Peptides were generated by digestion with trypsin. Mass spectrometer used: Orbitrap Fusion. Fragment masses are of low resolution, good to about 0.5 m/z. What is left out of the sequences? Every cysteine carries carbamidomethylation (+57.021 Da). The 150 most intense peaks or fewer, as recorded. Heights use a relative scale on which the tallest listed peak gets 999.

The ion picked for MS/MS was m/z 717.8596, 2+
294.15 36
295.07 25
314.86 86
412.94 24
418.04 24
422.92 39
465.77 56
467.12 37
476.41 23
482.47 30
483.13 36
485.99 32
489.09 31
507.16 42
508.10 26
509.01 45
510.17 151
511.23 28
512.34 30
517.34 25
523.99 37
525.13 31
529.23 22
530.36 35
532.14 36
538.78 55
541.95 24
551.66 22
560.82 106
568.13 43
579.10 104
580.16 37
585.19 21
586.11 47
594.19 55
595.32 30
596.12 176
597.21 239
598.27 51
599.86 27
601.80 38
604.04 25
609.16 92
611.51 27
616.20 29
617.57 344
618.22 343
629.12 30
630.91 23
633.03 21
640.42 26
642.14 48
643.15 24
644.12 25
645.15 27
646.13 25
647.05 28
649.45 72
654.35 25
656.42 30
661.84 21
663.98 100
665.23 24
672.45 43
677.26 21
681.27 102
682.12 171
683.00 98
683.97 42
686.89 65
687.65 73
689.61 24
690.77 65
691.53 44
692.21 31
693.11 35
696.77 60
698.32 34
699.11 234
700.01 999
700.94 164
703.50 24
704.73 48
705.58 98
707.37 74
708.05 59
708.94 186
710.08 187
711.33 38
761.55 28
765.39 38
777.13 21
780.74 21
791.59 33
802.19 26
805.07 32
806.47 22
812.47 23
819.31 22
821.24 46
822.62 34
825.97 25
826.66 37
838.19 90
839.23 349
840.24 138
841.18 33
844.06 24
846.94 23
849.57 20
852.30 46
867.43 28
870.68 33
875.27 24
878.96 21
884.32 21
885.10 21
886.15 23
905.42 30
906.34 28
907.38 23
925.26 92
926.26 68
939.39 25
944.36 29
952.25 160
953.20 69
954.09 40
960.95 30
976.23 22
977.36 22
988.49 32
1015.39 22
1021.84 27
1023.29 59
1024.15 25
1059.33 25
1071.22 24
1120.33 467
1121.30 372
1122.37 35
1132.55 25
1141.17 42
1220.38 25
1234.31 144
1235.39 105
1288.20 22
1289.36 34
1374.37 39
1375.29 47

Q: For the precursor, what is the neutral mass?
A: 1433.705 Da, found by subtracting 1.00728 from the m/z and multiplying the difference by 2.

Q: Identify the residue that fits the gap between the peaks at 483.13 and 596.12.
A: The interval measures 112.99 and matches leucine or isoleucine (L/I), residue mass 113.08.

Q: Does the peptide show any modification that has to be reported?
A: None.

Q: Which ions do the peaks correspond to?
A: 1120.33: y10, 1121.30: y10 isotope, 839.23: y7, 617.57: y11^2+, 597.21: y5, 710.08: y6, 708.94: p-H2O^2+, 596.12: b6, 682.12: y12^2+, 952.25: y8, 510.17: y4, 1234.31: y11, 840.24: y7 isotope, 560.82: y10^2+, 1235.39: y11 isotope, 579.10: b6-NH3 or y5-H2O, 925.26: b9, 838.19: b8, 314.86: b3, 953.20: y8 isotope, 926.26: b9 isotope, 1023.29: y9, 598.27: y5 isotope, 483.13: b5, 692.21: y6-H2O, 511.23: y4 isotope, 1024.15: y9 isotope

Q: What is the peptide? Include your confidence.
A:
  AENPAIELSSEFK	99%